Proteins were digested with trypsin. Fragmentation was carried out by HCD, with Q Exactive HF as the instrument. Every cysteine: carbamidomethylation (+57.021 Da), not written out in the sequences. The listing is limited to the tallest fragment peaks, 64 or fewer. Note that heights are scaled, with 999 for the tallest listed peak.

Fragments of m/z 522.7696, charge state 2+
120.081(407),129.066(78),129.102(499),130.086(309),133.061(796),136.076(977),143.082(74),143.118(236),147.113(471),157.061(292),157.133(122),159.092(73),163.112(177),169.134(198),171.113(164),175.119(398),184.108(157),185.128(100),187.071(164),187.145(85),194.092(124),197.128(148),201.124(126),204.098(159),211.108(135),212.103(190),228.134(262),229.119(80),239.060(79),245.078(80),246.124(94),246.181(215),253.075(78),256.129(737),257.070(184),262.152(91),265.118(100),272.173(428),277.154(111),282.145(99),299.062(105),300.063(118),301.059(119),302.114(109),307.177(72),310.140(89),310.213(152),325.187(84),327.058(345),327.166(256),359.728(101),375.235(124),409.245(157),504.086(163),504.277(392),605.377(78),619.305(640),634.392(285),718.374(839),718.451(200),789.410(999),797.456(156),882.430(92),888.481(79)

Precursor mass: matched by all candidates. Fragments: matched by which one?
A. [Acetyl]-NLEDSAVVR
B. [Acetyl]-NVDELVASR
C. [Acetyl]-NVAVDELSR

C, i.e. [Acetyl]-NVAVDELSR. Matched b and y ions: 3 for A, 6 for B and 11 for C.

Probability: 0.85
Peaks accounted for: y1+ at 175.119, y2+ at 262.152, y3+ at 375.235, y4+ at 504.277, y5+ at 619.305, y6+ at 718.374, y7+ at 789.410, y8+ at 888.481, b1+ at 157.061, b2+ at 256.129, b3+ at 327.166, b3-NH3+ at 310.140, a1+ at 129.066, a2+ at 228.134